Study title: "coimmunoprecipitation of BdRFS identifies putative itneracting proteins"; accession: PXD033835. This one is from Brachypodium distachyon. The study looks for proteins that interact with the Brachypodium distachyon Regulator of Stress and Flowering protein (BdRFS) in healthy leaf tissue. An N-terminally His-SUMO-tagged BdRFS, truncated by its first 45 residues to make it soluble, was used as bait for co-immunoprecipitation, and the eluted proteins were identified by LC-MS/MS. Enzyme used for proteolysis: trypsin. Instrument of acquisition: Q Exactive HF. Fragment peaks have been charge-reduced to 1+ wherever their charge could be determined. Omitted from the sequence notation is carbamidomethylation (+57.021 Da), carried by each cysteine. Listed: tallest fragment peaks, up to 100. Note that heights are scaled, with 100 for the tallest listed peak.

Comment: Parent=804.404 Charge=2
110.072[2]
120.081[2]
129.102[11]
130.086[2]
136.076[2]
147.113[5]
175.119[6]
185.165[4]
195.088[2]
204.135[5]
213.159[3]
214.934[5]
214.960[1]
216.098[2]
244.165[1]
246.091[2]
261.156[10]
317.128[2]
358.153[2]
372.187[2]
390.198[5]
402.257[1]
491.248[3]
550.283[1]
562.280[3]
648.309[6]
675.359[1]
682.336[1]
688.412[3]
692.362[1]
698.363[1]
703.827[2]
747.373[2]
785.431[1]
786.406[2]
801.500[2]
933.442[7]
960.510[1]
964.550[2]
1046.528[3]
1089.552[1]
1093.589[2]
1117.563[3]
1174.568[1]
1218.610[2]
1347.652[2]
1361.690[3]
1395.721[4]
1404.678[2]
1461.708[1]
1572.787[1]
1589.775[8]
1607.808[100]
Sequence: RFQTDVGELATEGGK
P(correct): 99%
Calculated monoisotopic mass: 1606.7951 Da
Intensity explained: 72%
Bond coverage: 9 of 14
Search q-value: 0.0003
Protein: Translation initiation factor IF-3 (LOC100826551, I1IDE7)
Protein positions: 226-240
Organism: Brachypodium distachyon
Stretches of unproven order: R1-D5, G7-E8
Assigned peaks:
- 120.08: immonium F
- 129.10: y1-H2O
- 130.09: y1-NH3
- 147.11: y1
- 204.14: y2
- 261.16: y3
- 372.19: y4-H2O
- 390.20: y4
- 491.25: y5
- 550.28: b10-H2O++
- 562.28: y6
- 648.31: b5
- 675.36: y7
- 747.37: b6
- 786.41: y8-H2O
- 933.44: b8
- 960.51: y10
- 1046.53: b9
- 1117.56: b10
- 1218.61: b11
- 1347.65: b12
- 1404.68: b13
- 1461.71: b14
- 1607.81: p